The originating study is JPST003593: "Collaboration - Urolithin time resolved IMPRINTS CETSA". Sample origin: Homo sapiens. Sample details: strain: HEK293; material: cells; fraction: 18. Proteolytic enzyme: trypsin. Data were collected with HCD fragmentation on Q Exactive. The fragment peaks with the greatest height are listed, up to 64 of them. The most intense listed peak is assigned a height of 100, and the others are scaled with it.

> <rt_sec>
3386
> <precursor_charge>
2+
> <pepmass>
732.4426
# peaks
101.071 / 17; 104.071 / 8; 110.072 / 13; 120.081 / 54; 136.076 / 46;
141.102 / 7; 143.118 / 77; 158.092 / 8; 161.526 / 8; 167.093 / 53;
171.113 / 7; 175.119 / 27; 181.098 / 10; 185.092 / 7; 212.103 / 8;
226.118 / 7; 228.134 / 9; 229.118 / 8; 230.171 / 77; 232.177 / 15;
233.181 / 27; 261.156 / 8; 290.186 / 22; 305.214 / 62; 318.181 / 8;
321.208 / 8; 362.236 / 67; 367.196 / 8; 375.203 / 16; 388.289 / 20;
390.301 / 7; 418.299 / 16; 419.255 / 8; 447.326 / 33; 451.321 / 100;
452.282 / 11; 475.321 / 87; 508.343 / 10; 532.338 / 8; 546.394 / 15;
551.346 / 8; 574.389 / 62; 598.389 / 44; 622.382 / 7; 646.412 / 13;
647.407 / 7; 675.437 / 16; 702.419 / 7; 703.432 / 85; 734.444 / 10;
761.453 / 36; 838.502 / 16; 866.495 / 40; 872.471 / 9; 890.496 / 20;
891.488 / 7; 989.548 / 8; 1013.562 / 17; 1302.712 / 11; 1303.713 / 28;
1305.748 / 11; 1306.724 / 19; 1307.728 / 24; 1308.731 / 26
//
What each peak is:
y1 451.321
y2 598.389
y3 761.453
y4 890.496
b1 362.236
b2 475.321
b3 574.389
b4 703.432
b5 866.495
b6 1013.562
a2 447.326
a3 546.394
a4 675.437
a5 838.502
internal VE 229.118
F immonium 120.081
Y immonium 136.076
intact tag 305.214
Potential peptides:
* [TMTpro]-GLVEYFK[TMTpro] (99%)
Modifications: a TMTpro tag on the N-terminus and a TMTpro tag on K7; Chemical formula: C58[13C]14H112N10[15N]4O17; Calculated mass: 1462.8681 Da; Explained intensity: 53%; Cleavages seen: 6 of 6; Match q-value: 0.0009; From protein: Atlastin-1 (ATL1, Q8WXF7); Position in protein: 324-330; Neutral mass: 1462.871 Da; Stretches of unproven order: none